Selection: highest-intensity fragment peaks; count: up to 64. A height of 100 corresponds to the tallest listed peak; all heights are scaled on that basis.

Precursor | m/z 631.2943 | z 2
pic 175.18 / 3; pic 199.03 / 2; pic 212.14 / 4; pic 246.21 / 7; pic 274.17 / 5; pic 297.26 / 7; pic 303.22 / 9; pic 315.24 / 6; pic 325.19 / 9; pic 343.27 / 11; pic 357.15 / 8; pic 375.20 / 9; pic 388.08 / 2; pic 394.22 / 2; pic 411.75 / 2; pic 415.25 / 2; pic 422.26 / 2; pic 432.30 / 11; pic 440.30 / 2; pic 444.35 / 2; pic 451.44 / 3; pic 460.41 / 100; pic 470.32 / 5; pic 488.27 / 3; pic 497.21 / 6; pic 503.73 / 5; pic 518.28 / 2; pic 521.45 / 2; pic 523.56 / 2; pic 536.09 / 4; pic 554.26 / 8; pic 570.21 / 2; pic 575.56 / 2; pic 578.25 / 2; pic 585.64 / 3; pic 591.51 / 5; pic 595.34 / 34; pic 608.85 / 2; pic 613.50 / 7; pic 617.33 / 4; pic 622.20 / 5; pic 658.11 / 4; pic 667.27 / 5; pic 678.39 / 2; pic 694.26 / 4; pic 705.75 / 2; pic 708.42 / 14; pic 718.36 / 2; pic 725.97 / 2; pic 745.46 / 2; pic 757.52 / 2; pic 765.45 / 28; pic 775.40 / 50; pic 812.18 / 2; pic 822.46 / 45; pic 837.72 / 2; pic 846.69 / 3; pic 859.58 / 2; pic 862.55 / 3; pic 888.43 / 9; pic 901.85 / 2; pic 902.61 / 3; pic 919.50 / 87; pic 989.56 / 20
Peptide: [Gln->pyro-Glu]-QSGSPGGLYEQR 0.99
Modified residues: cyclisation to pyroglutamate on the N-terminus; Chemical formula: C53H80N16O20; Monoisotopic mass: 1260.5735 Da; Precursor error: +0.4 ppm; Backbone bonds with an ion: 9 of 11; Precursor neutral mass: 1260.574 Da; Order taken from the database: Q1-S2, G3-S4
Fragment assignments:
mz,ion
175.18,y1
199.03,b2
303.22,y2
315.24,a4
325.19,b4-H2O
343.27,b4
422.26,b5-H2O
432.30,y3
460.41,y8 2+
497.21,b6
554.26,b7
595.34,y4
667.27,b8
708.42,y5
765.45,y6
822.46,y7
919.50,y8
989.56,y9-NH3

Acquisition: Sample conditions: run type: fraction series; organism: Candidatus Nanohaloarchaeum antarcticus with Halorubrum lacusprofundi (enrichment co-culture); material: cells (whole cell protein extract); extract: SDS-PAGE gel slice, in-gel trypsin digest; fraction: gel slice 95-175 kDa. The protease used was trypsin. Recorded on Orbitrap Fusion Lumos. Low-resolution MS/MS; allow 0.5 m/z on fragment masses.